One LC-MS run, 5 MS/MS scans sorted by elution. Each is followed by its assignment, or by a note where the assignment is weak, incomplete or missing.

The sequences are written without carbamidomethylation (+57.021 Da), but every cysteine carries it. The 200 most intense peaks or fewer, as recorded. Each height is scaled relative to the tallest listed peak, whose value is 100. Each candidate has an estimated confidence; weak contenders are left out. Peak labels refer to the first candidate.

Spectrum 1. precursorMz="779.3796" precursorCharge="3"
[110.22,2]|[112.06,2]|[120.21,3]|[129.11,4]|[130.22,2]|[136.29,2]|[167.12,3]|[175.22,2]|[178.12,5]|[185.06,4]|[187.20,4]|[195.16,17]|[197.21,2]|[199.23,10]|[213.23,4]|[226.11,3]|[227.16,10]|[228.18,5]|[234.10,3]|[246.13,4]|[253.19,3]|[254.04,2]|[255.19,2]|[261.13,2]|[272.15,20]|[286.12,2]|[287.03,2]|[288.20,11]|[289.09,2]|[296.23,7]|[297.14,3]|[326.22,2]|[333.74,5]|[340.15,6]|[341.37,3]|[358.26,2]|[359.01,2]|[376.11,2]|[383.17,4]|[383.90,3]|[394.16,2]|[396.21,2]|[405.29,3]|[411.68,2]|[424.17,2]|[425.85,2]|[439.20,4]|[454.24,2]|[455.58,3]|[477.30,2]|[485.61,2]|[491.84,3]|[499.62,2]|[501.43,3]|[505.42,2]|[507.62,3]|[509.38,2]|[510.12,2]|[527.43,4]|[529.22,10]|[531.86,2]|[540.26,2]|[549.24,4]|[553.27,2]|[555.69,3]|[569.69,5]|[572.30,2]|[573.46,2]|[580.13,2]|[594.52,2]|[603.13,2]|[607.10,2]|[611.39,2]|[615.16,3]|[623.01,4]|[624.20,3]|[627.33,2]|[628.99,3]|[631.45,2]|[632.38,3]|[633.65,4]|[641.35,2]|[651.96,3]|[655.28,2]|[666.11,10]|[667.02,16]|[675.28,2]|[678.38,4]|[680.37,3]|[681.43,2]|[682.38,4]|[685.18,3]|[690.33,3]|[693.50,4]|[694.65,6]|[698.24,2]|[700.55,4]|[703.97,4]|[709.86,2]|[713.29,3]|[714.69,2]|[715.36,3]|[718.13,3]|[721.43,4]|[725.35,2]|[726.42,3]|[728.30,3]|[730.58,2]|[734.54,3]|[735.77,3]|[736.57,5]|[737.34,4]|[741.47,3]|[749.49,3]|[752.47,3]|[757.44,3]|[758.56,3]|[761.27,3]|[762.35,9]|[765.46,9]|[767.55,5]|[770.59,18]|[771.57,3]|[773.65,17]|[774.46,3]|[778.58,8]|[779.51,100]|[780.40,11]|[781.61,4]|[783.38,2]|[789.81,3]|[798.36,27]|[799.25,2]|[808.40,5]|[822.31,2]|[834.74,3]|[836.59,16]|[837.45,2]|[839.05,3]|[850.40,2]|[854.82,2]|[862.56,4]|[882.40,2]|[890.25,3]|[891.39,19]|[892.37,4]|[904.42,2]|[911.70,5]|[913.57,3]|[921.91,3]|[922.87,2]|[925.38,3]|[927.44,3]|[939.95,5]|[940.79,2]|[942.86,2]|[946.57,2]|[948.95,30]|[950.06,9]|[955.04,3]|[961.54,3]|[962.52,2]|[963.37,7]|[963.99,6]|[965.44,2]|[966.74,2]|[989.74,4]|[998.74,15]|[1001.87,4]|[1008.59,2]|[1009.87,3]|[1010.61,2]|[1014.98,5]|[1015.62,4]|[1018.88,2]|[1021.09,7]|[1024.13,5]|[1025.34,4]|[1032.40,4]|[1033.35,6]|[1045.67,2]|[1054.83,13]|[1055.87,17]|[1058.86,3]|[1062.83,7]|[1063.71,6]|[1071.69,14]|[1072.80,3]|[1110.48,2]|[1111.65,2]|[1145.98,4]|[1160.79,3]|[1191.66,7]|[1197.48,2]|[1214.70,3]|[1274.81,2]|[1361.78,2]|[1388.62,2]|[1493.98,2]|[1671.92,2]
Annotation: 175.22 -> y1, 272.15 -> y2, 529.22 -> y5, 666.11 -> y6, 765.46 -> y7, 836.59 -> y8, 531.86 -> y10(2+), 1191.66 -> y11, 1361.78 -> y13, 1021.09 -> y19(2+), 1071.69 -> y20(2+), 195.16 -> b2, 296.23 -> b3, 424.17 -> b8(2+), 1032.40 -> b10, 694.65 -> b13(2+), 904.42 -> b17(2+), 939.95 -> b18(2+), 1045.67 -> y10-17, 394.16 -> b4-17, 167.12 -> a2, 773.65 -> precursor-18(3+), 110.22 -> Imm-H, 837.45 -> y8 M+1
Call: GHTN[Deamidated]SYGEQGIELLAVHAGEPR (0.80); GHTNSYGEQ[Deamidated]GIELLAVHAGEPR (0.15)
Localization is not certain.

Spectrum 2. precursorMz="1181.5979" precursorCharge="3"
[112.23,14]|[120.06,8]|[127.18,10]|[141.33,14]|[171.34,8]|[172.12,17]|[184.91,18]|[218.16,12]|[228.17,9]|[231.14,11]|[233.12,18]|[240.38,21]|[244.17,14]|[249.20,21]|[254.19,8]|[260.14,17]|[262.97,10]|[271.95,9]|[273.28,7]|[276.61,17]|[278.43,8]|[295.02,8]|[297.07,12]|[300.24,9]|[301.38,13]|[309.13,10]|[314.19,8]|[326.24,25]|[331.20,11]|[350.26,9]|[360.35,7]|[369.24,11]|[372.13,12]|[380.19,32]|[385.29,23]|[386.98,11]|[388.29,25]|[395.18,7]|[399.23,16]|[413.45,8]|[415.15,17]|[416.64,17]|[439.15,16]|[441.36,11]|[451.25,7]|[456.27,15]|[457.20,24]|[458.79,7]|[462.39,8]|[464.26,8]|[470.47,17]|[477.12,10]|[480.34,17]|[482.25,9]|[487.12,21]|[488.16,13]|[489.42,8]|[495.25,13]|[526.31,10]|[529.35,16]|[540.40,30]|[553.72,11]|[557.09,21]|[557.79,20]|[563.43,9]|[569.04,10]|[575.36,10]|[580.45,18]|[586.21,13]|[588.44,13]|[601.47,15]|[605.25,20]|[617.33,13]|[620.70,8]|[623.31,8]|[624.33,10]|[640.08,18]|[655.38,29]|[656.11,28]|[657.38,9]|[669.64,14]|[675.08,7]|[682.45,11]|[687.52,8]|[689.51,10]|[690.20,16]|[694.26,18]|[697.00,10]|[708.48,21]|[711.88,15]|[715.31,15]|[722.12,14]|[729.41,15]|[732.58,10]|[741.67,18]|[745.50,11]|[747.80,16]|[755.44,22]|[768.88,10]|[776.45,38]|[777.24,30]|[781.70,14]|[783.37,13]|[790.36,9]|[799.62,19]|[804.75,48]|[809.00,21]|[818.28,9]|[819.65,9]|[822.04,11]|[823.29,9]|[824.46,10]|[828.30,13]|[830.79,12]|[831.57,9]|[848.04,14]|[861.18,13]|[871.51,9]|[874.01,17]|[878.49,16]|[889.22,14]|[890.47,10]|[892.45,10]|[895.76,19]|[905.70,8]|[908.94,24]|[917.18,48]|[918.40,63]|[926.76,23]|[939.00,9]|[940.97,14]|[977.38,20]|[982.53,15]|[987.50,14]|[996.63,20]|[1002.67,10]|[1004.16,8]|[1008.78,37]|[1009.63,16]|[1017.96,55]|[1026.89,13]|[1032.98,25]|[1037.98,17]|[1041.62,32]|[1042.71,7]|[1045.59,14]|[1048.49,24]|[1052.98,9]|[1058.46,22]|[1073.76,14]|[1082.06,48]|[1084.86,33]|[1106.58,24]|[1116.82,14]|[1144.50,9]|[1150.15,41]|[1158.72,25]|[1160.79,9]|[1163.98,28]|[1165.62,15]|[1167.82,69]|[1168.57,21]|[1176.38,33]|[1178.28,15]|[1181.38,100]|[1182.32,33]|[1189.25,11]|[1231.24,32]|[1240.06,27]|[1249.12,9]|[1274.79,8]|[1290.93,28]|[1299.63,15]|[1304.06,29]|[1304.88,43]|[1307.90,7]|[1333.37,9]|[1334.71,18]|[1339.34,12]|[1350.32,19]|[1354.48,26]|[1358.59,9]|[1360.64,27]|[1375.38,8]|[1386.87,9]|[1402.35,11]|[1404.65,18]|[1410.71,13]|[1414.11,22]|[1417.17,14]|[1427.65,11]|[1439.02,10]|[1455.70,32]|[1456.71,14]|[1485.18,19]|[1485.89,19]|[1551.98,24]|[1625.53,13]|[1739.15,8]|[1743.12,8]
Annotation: 260.14 -> y2, 331.20 -> y3, 1008.78 -> y10, 861.18 -> y17(2+), 939.00 -> y19(2+), 1116.82 -> y22(2+), 1231.24 -> y24(2+), 1304.88 -> y25(2+), 1410.71 -> y27(2+), 172.12 -> b2, 996.63 -> b19(2+), 231.14 -> a3, 575.36 -> b6 or y5-18, 1354.48 -> y26(2+) or y13, 120.06 -> Imm-F, 1009.63 -> y10 M+1
Call: NGSQSTFIVFQTPEEGVGIPVSMKGFGPGFDALK picked at isotope +1 (0.75); other (0.25)

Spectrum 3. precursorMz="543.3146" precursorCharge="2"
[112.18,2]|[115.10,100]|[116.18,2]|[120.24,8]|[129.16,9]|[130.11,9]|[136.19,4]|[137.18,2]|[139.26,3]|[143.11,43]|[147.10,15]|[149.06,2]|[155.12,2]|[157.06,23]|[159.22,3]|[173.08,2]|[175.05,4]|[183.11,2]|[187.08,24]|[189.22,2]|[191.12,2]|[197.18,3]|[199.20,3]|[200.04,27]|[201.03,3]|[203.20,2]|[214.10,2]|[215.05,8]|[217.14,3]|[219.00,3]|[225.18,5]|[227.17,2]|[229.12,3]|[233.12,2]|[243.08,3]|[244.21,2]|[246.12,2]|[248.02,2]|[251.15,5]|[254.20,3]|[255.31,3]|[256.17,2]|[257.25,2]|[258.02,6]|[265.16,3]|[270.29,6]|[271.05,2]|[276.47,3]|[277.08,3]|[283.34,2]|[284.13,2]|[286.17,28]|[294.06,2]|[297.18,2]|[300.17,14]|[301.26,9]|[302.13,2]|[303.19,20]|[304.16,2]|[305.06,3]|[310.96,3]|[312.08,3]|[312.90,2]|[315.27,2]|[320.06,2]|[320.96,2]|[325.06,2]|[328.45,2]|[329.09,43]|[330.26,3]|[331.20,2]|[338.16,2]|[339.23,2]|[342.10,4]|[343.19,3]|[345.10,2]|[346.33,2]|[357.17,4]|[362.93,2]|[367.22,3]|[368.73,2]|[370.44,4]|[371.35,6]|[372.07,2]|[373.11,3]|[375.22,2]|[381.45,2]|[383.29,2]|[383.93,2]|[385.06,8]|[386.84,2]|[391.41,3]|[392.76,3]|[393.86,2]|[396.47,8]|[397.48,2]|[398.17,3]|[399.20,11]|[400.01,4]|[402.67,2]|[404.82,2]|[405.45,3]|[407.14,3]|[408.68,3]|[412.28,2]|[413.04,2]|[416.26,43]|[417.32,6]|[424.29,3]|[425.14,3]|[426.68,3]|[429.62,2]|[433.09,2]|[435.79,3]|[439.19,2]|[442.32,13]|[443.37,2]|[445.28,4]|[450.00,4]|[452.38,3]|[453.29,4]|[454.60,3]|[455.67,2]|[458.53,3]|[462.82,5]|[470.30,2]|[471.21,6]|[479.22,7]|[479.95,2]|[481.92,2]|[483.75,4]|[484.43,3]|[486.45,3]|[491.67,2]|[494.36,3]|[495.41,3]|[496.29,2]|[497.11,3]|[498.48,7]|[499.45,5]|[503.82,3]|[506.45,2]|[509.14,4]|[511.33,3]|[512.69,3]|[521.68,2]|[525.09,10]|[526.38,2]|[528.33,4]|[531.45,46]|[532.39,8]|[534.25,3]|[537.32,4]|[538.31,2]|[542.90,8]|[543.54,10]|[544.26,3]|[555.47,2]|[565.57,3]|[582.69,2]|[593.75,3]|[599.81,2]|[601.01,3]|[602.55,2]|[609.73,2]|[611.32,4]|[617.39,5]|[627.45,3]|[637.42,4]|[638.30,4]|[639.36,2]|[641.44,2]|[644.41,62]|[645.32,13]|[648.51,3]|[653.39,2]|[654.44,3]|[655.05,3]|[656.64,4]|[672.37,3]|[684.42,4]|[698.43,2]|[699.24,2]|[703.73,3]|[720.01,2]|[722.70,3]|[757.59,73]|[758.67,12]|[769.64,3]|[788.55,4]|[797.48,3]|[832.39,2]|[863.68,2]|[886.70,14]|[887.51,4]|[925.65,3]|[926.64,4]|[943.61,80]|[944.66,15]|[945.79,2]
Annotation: 147.10 -> y1, 246.12 -> y2, 303.19 -> y3, 416.26 -> y4, 531.45 -> y5, 644.41 -> y6, 757.59 -> y7, 886.70 -> y8, 943.61 -> y9, 143.11 -> b1, 200.04 -> b2, 329.09 -> b3, 442.32 -> b4, 129.16 -> y1-18, 130.11 -> y1-17, 286.17 -> y3-17, 399.20 -> y4-17, 115.10 -> a1, 400.01 -> y4-17 M+1, 417.32 -> y4 M+1, 443.37 -> b4 M+1, 532.39 -> y5 M+1, 645.32 -> y6 M+1, 758.67 -> y7 M+1, 887.51 -> y8 M+1, 944.66 -> y9 M+1
Call: [Carbamyl]-VGELIDLGVK (0.85); other (0.15)
Modified residues: carbamylation on the N-terminus
Calculated monoisotopic mass: 1084.6128 Da
Cleavages seen: 9 of 9

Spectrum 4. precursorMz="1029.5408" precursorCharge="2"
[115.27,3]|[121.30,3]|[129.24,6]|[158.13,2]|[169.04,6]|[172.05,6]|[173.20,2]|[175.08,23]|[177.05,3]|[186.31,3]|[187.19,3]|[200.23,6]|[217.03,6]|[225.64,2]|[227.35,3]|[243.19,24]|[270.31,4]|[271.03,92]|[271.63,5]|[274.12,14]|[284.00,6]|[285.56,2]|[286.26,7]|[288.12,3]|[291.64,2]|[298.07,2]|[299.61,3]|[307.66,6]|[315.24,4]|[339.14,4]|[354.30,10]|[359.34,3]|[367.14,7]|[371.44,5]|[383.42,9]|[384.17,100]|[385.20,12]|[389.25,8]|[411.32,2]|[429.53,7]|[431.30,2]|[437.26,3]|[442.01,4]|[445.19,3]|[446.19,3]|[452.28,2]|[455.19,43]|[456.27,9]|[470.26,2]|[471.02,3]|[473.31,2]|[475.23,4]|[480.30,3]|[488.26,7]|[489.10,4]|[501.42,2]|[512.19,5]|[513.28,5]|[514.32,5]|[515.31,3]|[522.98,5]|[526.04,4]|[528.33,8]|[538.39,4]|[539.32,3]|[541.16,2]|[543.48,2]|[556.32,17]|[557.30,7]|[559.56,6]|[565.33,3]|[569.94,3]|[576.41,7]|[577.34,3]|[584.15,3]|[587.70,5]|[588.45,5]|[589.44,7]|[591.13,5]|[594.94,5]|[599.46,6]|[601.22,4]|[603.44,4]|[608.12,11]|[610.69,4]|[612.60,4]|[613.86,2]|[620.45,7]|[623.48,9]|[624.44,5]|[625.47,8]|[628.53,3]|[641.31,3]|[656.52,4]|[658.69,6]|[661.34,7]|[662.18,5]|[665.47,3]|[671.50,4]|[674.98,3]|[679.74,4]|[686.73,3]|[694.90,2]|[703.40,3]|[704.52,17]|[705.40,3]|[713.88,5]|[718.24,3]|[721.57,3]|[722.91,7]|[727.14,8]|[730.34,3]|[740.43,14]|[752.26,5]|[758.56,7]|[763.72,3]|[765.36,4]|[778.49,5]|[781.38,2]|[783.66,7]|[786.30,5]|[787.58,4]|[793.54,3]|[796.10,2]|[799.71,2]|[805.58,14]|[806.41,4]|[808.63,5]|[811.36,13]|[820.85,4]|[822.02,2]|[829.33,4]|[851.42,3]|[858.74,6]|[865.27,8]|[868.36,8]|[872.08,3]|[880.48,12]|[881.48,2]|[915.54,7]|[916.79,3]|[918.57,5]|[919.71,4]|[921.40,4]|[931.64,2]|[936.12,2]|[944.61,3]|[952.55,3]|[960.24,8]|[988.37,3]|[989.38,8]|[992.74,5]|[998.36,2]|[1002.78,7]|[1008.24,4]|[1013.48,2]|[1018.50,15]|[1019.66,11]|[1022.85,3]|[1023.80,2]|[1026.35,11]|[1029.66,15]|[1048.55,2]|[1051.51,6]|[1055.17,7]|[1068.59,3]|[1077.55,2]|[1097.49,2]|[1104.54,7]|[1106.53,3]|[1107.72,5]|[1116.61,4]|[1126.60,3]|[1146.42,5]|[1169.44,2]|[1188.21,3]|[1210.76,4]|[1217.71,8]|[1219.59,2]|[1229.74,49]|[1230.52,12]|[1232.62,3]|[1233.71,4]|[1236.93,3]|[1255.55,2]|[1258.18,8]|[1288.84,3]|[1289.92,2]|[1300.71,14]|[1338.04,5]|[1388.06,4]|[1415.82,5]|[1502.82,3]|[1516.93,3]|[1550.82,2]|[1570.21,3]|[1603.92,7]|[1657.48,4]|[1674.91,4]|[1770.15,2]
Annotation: 175.08 -> y1, 274.12 -> y2, 389.25 -> y3, 589.44 -> y5, 704.52 -> y6, 805.58 -> y7, 918.57 -> y8, 1229.74 -> y11, 1300.71 -> y12, 1415.82 -> y13, 1502.82 -> y14, 1674.91 -> y16, 172.05 -> b2, 271.03 -> b3, 384.17 -> b4, 455.19 -> b5, 556.32 -> b6, 829.33 -> b9, 437.26 -> b5-18, 538.39 -> b6-18, 740.43 -> b8-18, 811.36 -> b9-18, 243.19 -> a3, 528.33 -> a6, 730.34 -> a8, 385.20 -> b4 M+1, 456.27 -> b5 M+1, 557.30 -> b6 M+1, 705.40 -> y6 M+1, 806.41 -> y7 M+1
Call: [Carbamyl]-GAVIATSDAPLTLTDSLDVR (0.90)
Modified residues: carbamylation on the N-terminus
Calculated monoisotopic mass: 2057.0641 Da
Cleavages seen: 15 of 19

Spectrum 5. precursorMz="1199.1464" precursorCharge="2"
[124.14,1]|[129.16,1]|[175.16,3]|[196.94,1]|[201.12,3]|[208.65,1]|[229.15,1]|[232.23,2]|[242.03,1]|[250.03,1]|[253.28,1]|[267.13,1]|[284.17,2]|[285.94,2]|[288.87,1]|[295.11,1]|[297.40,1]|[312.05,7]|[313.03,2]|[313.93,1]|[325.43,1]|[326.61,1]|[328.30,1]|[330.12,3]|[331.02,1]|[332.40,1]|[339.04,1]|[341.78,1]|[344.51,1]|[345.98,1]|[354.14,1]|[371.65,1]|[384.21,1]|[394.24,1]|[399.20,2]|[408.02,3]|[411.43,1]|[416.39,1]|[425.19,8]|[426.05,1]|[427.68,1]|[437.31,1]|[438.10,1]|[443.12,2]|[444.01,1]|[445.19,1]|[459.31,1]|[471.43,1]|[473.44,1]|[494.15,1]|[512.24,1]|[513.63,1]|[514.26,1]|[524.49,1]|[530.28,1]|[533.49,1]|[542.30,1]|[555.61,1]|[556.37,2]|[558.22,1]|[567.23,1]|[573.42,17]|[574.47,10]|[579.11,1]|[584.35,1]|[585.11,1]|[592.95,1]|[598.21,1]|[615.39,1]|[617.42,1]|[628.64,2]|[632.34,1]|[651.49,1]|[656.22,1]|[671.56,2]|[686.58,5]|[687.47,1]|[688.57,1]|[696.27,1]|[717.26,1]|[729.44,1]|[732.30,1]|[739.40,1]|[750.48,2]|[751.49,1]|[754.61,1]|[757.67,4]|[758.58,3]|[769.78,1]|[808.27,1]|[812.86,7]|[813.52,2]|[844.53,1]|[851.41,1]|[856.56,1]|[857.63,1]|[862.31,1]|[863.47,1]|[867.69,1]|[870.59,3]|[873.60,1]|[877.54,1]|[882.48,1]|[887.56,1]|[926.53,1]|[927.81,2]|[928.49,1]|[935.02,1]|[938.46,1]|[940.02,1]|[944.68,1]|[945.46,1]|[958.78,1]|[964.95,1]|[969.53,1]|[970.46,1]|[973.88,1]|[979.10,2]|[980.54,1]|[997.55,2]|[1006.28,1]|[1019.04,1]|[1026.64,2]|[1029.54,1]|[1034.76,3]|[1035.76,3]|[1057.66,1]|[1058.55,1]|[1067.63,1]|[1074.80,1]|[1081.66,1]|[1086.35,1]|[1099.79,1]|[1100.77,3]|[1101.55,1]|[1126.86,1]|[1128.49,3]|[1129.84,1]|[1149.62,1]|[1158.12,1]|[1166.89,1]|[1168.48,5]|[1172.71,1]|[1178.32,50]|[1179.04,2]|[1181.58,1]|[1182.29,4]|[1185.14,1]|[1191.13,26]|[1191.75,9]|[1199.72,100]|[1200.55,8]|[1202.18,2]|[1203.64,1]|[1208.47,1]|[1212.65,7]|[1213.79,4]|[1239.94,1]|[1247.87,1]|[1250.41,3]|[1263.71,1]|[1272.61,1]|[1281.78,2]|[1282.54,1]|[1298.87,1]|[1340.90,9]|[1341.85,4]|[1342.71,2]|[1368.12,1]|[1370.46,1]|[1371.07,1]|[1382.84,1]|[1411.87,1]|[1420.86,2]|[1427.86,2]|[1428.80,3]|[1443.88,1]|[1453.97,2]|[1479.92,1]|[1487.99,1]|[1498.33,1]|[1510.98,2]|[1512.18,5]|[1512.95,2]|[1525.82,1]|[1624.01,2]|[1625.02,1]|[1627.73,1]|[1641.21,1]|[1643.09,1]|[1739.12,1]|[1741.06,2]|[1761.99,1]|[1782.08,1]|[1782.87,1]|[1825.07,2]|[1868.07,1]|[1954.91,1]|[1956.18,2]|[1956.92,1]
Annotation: 175.16 -> y1, 232.23 -> y2, 573.42 -> y5, 686.58 -> y6, 757.67 -> y7, 856.56 -> y8, 970.46 -> y9, 1099.79 -> y10, 1212.65 -> y11, 1340.90 -> y12, 1453.97 -> y13, 1510.98 -> y14, 812.86 -> y15(2+), 1034.76 -> y19(2+), 330.12 -> b3, 443.12 -> b4, 530.28 -> b5, 944.68 -> b9, 1427.86 -> b13, 1825.07 -> b17, 556.37 -> y5-17, 1081.66 -> y10-18, 312.05 -> b3-18, 425.19 -> b4-18, 1168.48 -> b11-17, 1281.78 -> b12-17, 201.12 -> a2, 426.05 -> b4-18 M+1, 687.47 -> y6 M+1, 1213.79 -> y11 M+1, 1341.85 -> y12 M+1
Call: [Carbamyl]-GQTISEDLGIKLENVALPMLGR (0.90)
Modified residues: carbamylation on the N-terminus
Calculated monoisotopic mass: 2396.2733 Da
Cleavages seen: 16 of 21

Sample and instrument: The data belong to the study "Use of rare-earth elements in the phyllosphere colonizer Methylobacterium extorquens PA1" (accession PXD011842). Sampled organism(s): Methylorubrum extorquens PA1. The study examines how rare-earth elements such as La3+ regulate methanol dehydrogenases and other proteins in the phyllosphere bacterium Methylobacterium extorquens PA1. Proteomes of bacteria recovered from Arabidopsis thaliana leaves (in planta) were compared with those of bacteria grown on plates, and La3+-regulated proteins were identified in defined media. Sample conditions: strain: PA1; material: bacterial cells. Cleavage enzyme: trypsin. Recorded with HCD fragmentation (instrument: Orbitrap Fusion). MS2 resolution: low (0.5 m/z tolerance).